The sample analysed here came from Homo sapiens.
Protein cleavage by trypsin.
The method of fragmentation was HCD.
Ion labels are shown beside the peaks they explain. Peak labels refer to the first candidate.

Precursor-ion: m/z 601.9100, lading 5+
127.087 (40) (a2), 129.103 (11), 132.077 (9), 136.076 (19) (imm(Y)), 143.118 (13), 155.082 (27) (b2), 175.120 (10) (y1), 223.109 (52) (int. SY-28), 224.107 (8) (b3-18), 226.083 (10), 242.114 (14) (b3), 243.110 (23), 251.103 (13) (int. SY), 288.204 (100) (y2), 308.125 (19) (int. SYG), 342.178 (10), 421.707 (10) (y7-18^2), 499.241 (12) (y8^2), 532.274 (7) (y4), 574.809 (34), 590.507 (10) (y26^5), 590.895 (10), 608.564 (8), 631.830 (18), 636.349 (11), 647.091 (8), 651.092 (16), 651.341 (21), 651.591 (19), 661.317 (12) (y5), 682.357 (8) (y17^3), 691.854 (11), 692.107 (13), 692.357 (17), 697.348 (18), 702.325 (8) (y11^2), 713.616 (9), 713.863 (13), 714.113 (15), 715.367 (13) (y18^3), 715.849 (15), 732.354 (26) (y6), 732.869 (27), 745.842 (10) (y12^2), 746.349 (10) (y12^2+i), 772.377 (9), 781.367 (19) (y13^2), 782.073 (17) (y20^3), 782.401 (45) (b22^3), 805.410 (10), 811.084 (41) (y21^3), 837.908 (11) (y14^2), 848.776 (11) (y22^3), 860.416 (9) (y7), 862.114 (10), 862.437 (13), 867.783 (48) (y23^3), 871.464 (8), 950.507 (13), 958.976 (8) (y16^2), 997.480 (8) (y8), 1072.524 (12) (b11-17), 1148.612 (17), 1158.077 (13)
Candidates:
* GPSYGLSAEVKNKIASKYDHQAEEDLR | 99%
PTMs: none
Chemical formula: C130H205N37O45
Monoisotopic mass: 3004.4890 Da
Precursor error: +8.2 ppm
Share of listed intensity explained: 59%
Source protein: Calponin-3 (CNN3, Q15417)
Protein positions: 7-33
Protein's organism: Homo sapiens
Precursor neutral mass: 3004.514 Da
Stretches of unproven order: A8-E9, N12-K13, K17-D19, E24-D25